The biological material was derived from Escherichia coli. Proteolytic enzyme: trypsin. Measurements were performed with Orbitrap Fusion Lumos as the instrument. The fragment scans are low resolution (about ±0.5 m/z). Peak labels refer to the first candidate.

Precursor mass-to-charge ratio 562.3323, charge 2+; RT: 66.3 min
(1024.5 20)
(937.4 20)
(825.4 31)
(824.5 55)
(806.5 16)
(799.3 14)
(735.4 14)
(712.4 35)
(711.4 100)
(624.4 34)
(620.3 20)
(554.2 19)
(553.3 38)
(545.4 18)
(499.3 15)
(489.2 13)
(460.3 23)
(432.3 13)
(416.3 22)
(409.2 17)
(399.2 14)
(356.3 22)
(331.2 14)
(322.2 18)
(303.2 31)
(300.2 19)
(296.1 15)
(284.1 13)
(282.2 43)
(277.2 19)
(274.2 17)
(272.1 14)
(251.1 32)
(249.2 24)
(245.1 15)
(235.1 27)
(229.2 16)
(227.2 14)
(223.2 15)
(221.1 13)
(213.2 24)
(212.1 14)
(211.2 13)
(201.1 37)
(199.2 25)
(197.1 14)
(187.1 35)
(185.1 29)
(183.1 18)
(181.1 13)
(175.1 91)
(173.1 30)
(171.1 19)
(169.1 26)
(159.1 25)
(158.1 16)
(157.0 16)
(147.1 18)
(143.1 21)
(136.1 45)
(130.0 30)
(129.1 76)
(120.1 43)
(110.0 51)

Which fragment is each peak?
* 175.1 = y1 +R
* 303.2 = y2 +Q
* 416.3 = y3 +I
* 624.4 = y5 +AH
* 711.4 = y6 +S
* 356.3 = y6++
* 824.5 = y7 +L
* 937.4 = y8 +L
* 1024.5 = y9 +S
* 187.1 = b2 +VS
* 300.2 = b3 +L
* 157.0 = y1-H2O
* 158.1 = y1-NH3
* 399.2 = y3-NH3
* 806.5 = y7-H2O
* 169.1 = b2-H2O
* 282.2 = b3-H2O
* 159.1 = a2
* 272.1 = a3
* 110.0 = immonium H
* 712.4 = y6 isotope
* 825.4 = y7 isotope

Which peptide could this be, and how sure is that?
VSLLSAHIQR - very high

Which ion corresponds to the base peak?
The ion at m/z 711.4 is y6, corresponding to the last 6 residues (SAHIQR), charge 1+.

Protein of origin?
Aminodeoxychorismate lyase (pabC, P28305), residues 36 to 45.